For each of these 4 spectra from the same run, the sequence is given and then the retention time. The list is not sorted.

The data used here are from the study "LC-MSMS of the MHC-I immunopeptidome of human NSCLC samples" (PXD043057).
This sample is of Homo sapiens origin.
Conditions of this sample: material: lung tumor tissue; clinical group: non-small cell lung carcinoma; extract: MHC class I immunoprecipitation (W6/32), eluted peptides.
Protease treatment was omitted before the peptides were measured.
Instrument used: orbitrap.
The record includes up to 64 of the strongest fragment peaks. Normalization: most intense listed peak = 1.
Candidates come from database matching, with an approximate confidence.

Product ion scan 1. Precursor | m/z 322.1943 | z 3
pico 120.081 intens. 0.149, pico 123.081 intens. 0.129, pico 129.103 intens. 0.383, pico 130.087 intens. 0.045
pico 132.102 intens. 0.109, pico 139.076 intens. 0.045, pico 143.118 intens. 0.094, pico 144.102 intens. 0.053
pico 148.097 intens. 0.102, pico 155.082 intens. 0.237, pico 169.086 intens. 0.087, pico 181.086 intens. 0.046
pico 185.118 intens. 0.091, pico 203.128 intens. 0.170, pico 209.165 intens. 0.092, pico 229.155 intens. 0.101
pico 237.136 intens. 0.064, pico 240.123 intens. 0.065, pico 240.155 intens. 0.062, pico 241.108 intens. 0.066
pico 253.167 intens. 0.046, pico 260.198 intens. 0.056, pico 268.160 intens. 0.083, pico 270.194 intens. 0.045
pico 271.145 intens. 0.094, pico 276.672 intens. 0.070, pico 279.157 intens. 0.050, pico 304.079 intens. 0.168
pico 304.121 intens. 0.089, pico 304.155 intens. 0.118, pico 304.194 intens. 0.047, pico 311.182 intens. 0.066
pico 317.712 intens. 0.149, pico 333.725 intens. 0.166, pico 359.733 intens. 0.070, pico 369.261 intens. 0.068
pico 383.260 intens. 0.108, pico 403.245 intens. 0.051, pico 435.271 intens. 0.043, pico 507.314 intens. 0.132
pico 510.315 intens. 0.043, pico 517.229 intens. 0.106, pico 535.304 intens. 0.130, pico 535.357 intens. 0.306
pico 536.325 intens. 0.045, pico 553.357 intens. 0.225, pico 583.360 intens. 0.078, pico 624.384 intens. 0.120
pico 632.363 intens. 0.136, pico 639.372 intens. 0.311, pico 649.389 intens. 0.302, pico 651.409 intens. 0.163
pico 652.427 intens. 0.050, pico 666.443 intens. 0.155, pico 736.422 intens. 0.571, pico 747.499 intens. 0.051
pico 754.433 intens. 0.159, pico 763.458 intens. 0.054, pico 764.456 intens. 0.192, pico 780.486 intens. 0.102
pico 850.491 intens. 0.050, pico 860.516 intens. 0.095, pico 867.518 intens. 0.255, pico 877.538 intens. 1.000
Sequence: SPRAARPPL [0.99]
Assignments: y1 at 132.102, y2 at 229.155, y6 at 624.384, y7 at 780.486, y8 at 877.538, b6 at 639.372, b7 at 736.422, y5-NH3 at 536.325, y7-NH3 at 763.458, y8-NH3 at 860.516, b6-H2O(2+) at 311.182, PRAARP internal at 649.389
Elution time: 35.4 minutes

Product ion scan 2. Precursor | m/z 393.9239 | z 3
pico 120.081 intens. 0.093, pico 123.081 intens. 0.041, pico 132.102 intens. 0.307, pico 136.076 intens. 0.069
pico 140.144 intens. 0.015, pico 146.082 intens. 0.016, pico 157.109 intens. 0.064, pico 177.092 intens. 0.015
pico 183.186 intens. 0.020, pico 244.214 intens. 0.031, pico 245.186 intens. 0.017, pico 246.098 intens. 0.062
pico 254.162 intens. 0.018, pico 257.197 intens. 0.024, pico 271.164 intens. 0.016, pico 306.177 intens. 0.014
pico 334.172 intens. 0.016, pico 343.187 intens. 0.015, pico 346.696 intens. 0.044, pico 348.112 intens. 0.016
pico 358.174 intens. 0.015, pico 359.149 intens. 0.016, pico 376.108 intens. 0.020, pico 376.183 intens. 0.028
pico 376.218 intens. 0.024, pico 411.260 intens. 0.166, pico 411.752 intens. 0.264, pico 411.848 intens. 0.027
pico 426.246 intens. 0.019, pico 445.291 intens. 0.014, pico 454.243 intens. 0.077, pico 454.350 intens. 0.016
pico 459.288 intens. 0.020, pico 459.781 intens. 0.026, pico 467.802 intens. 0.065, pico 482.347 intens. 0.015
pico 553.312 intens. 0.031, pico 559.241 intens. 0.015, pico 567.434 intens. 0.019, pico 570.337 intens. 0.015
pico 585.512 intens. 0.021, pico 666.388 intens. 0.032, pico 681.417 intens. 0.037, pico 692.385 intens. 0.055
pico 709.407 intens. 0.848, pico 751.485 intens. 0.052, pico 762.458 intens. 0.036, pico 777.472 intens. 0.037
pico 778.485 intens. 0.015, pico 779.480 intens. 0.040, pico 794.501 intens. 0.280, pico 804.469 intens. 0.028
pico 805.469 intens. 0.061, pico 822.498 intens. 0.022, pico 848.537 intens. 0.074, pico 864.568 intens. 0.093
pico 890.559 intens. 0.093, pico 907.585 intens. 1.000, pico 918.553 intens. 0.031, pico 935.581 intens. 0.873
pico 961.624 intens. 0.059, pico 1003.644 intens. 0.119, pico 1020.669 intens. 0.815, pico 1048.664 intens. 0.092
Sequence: RPAEVRLLIL [0.99]
Assignments: y1 at 132.102, y2 at 245.186, b2 at 254.162, b4 at 454.243, b5 at 553.312, b6 at 709.407, b7 at 822.498, b7(2+) at 411.752, b8 at 935.581, b9 at 1048.664, b6-NH3 at 692.385, b6-NH3(2+) at 346.696, b7-NH3 at 805.469, b8-NH3 at 918.553, b8-H2O(2+) at 459.288, b8-NH3(2+) at 459.781, a4 at 426.246, a6 at 681.417, a7 at 794.501, a8 at 907.585, a9 at 1020.669, VRLL internal at 482.347
Elution time: 112.6 minutes

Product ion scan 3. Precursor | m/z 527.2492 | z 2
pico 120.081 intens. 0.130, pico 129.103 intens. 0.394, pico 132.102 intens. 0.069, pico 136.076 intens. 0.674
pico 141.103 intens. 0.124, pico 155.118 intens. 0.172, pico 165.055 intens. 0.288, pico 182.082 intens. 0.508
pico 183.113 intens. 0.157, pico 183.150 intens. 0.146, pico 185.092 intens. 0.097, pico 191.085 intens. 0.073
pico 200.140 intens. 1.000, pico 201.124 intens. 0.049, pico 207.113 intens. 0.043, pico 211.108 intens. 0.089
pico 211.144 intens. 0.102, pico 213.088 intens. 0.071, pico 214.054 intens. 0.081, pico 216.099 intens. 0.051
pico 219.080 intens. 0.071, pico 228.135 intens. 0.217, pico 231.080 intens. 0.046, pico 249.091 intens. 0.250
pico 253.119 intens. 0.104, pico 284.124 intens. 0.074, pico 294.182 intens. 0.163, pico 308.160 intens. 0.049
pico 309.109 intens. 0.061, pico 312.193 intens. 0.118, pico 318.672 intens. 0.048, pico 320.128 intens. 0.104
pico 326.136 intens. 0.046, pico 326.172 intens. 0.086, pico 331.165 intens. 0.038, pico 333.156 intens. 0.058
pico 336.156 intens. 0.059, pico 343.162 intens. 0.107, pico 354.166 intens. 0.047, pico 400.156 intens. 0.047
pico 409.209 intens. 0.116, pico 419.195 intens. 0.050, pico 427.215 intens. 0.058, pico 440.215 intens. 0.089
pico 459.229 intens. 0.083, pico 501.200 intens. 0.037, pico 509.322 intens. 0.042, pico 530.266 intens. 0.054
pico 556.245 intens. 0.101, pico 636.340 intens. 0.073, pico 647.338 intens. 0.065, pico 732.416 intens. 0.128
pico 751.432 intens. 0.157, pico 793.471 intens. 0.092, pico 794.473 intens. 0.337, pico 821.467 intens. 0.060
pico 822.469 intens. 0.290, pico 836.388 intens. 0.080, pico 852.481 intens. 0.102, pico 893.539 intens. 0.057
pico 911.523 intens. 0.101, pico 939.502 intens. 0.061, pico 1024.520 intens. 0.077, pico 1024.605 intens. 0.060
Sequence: NIDPITM[+15.9949]AY [0.99]
Assignments: y1 at 182.082, y2 at 253.119, y3 at 400.156, y4 at 501.200, b2 at 228.135, b3 at 343.162, b4 at 440.215, y3-CH4SO at 336.156, y6-CH4SO at 647.338, b2-NH3 at 211.108, b3-NH3 at 326.136, b6-H2O at 636.340, a2 at 200.140, PIT-H2O internal at 294.182, PIT internal at 312.193, TM[+15.9949]A internal at 320.128, IDP internal at 326.172, PITM[+15.9949] internal at 459.229, PITM[+15.9949]A internal at 530.266, Y immonium at 136.076
Elution time: 74.2 minutes

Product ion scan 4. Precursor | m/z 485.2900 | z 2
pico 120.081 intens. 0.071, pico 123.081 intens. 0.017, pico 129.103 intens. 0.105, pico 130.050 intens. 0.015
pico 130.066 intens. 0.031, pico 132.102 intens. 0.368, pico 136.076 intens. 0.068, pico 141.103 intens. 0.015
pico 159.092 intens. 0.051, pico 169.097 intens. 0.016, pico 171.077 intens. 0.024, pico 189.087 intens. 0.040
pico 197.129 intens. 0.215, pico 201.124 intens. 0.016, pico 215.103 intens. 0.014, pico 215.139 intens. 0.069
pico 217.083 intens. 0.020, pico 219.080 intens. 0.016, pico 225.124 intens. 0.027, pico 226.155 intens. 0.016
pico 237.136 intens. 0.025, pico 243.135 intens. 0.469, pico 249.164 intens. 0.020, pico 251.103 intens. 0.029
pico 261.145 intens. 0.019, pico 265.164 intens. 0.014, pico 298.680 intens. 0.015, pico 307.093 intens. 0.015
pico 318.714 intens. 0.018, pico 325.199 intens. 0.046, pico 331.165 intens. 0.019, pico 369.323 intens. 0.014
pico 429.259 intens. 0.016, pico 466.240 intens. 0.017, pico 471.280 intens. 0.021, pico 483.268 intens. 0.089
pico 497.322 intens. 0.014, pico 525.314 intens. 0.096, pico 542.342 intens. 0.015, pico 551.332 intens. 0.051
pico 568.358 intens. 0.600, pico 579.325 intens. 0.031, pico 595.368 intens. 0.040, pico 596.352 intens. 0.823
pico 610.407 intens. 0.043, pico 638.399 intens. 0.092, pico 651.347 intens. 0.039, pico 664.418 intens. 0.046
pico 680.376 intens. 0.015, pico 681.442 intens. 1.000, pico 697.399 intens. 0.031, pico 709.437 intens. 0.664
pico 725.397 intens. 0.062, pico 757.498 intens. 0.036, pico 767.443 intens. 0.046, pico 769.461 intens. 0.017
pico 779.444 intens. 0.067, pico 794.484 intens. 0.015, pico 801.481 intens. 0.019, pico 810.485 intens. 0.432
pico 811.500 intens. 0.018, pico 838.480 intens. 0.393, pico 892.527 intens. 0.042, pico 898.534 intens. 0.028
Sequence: APRTGLLEL [0.99]
Assignments: y1 at 132.102, y2 at 261.145, y7 at 801.481, y8 at 898.534, b2 at 169.097, b3 at 325.199, b5 at 483.268, b6 at 596.352, b6(2+) at 298.680, b7 at 709.437, b8 at 838.480, y2-H2O at 243.135, b5-NH3 at 466.240, b6-NH3 at 579.325, a2 at 141.103, a6 at 568.358, a7 at 681.442, a8 at 810.485, PRTGL internal at 525.314, PRTGLL internal at 638.399
Elution time: 97.8 minutes